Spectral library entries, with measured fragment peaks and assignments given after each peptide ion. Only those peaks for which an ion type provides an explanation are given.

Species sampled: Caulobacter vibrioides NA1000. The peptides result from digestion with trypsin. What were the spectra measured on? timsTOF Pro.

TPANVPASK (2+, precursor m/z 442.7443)
pk 402.231 1000 [y4]
pk 686.383 831 [y7]
pk 615.344 497 [y6]
pk 501.300 278 [y5]
pk 783.434 210 [y8]
pk 483.252 144 [b5]
pk 382.209 136 [internal PANV]
pk 384.187 131 [b4]
pk 234.141 100 [y2]
pk 384.221 62 [y4-H2O]
pk 434.234 56 [prec-NH3++]
pk 669.352 52 [y7-NH3]
pk 356.193 51 [a4]
pk 335.177 39 [y7-NH3++]
Confidence: high

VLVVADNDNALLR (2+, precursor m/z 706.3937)
pk 1001.503 1000 [y9]
pk 1100.565 459 [y10]
pk 312.226 351 [b3]
pk 1199.632 113 [y11]
pk 270.178 111 [internal VVA]
pk 930.453 99 [y8]
pk 656.858 97 [y12++]
pk 550.780 95 [y10++]
pk 586.371 88 [y5]
pk 815.437 86 [y7]
pk 984.483 77 [y9-NH3]
pk 1083.548 66 [y10-NH3]
pk 1295.701 59 [y12-NH3]
pk 597.361 56 [b6]
Confidence: high

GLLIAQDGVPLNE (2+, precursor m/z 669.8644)
pk 472.237 1000 [y4]
pk 867.500 165 [b9]
pk 455.213 158 [y4-NH3]
pk 768.419 137 [b8]
pk 325.186 132 [internal PLN]
pk 284.193 117 [b3]
pk 397.286 89 [b4]
pk 468.313 75 [b5]
pk 1077.626 71 [b11]
pk 725.347 66 [y7-H2O]
pk 358.153 65 [y3-NH3]
Confidence: high

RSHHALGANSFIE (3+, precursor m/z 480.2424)
pk 1031.509 1000 [b10]
pk 1013.501 962 [b10-H2O]
pk 944.473 599 [b9]
pk 380.198 442 [b7++]
pk 1177.581 343 [y11-H2O]
pk 802.445 218 [a8]
pk 518.258 179 [b4]
pk 580.796 81 [b11-H2O++]
pk 295.147 74 [b5++]
pk 830.437 63 [b8]
pk 702.366 55 [b6]
pk 633.310 50 [y12-NH3++]
pk 742.387 36 [b7-NH3]
pk 349.148 35 [internal NSF]
pk 351.695 32 [b6++]
pk 261.148 29 [y2]
Confidence: high

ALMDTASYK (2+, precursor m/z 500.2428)
pk 815.357 1000 [y7]
pk 684.318 510 [y6]
pk 569.288 264 [y5]
pk 468.246 111 [y4]
pk 408.183 77 [y7++]
pk 397.205 70 [y3]
pk 797.347 46 [y7-H2O]
pk 451.222 27 [y4-NH3]
pk 316.168 21 [b3]
pk 928.449 20 [y8]
pk 247.072 19 [internal MD]
pk 310.176 17 [y2]
Confidence: high